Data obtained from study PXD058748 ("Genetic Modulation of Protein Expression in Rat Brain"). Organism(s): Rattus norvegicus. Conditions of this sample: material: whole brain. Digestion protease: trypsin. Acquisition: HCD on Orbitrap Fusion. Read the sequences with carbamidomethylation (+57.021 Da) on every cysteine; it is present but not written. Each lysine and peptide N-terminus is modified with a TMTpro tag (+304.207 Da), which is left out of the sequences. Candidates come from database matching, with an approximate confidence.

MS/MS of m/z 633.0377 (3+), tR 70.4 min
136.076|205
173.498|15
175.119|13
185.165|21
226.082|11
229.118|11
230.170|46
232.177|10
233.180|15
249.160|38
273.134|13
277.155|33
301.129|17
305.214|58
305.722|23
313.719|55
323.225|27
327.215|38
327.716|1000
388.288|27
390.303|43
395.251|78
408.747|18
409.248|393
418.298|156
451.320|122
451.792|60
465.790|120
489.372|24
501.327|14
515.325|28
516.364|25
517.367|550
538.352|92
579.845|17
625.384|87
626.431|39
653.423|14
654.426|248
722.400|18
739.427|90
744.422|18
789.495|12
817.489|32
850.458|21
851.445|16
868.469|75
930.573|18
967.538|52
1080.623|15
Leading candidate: IVHYLVENSSK - 0.99
Modifications: only the fixed ones
Formula: C74[13C]14H143N17[15N]4O24
Precursor error: -2.8 ppm
Intensity explained: 87%
Cleavages seen: 10 of 10
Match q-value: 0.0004
Identified fragments:
451.320,y1
538.352,y2
625.384,y3
739.427,y4
868.469,y5
967.538,y6
1080.623,y7
418.298,b1
517.367,b2
654.426,b3
327.716,b3++
817.489,b4
409.248,b4++
930.573,b5
465.790,b5++
515.325,b6++
579.845,b7++
722.400,y4-NH3
850.458,y5-H2O
851.445,y5-NH3
390.303,a1
489.372,a2
626.431,a3
789.495,a4
229.118,VE internal
249.160,YL-CO internal
273.134,HY-CO internal
277.155,YL internal
301.129,HY internal
136.076,immonium Y
305.214,cleaved tag